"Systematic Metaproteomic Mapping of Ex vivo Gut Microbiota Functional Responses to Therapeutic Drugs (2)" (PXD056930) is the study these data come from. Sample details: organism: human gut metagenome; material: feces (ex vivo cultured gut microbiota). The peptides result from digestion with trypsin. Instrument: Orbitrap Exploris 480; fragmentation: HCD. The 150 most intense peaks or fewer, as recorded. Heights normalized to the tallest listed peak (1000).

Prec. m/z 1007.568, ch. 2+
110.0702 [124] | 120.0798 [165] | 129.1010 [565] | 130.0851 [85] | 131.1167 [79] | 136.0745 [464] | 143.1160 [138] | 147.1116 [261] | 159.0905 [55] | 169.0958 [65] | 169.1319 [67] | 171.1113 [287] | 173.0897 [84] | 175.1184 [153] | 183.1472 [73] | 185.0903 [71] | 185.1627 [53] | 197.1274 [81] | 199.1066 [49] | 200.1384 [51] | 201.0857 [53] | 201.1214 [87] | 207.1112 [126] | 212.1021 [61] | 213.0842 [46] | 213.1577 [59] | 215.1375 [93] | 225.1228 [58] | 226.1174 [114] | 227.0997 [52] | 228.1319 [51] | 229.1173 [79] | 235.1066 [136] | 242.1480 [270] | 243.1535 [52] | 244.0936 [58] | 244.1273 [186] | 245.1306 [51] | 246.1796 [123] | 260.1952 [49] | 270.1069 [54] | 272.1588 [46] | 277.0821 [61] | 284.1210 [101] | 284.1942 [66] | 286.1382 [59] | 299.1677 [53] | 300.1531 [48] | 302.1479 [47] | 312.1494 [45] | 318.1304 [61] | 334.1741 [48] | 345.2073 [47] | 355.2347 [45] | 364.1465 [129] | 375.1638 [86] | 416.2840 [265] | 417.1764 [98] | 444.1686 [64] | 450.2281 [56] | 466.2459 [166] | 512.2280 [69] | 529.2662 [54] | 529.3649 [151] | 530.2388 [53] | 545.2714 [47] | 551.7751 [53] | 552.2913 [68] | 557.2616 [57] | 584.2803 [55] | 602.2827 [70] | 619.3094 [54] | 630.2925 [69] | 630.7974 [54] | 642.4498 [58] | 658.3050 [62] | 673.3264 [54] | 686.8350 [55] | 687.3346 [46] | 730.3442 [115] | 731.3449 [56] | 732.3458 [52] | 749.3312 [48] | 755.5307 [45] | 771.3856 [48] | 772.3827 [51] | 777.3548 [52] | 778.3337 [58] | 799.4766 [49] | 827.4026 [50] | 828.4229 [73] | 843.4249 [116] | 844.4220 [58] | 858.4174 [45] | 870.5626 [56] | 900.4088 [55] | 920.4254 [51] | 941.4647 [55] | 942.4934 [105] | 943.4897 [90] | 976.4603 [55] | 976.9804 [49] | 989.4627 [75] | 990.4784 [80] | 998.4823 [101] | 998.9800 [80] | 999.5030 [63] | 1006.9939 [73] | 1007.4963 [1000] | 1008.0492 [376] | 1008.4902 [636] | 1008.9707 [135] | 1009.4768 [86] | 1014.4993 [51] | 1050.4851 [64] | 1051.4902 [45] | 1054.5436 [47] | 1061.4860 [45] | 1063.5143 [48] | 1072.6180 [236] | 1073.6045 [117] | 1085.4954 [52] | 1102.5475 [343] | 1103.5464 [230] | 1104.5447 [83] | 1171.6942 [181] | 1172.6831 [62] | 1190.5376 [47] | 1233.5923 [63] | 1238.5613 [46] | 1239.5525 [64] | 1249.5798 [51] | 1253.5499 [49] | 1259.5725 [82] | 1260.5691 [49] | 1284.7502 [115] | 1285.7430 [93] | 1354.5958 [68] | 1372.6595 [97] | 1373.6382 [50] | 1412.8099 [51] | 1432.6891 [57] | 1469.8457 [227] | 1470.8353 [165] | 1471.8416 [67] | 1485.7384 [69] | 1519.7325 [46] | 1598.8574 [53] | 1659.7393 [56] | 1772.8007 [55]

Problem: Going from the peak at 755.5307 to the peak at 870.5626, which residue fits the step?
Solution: The distance between the peaks is 115.0319, which fits the residue mass of aspartate (D), 115.0269.

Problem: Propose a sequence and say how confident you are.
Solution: AVMDKGQLVSDDIIIGLVK
Probability correct: 99%

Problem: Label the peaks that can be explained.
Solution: 129.1010 [y1-H2O+], 171.1113 [b2+], 416.2840 [y4+], 147.1116 [y1+], 1072.6180 [y10+], 1469.8457 [y14+], 1171.6942 [y11+], 529.3649 [y5+], 143.1160 [a2+], 246.1796 [y2+], 843.4249 [b8+], 1284.7502 [y12+], 730.3442 [b7+], 942.4934 [b9+], 417.1764 [b4+], 1372.6595 [b13+], 1285.7430 [y12+ isotope], 943.4897 [b9+ isotope], 375.1638 [internal MDK], 130.0851 [y1-NH3+], 1259.5725 [b12+], 828.4229 [b16++], 602.2827 [b6+], 630.2925 [b12++], 1485.7384 [b14+], 284.1942 [internal IIG], 642.4498 [y6+], 844.4220 [b8+ isotope], 731.3449 [b7+ isotope], 870.5626 [y8+], 686.8350 [b13++], 584.2803 [b6-H2O+], 630.7974 [b12++ isotope], 1598.8574 [b15+], 299.1677 [internal GQL], 732.3458 [b7+ 2nd isotope], 1412.8099 [y13+], 1260.5691 [b12+ isotope], 799.4766 [y15++], 302.1479 [b3+], 545.2714 [b5+], 687.3346 [b13++ isotope], 755.5307 [y7+]

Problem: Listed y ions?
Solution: y1, y2, y4, y5, y6, y7, y8, y10, y11, y12, y13, y14 and y15.

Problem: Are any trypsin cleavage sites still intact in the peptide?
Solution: Yes: after K5 (1 in all).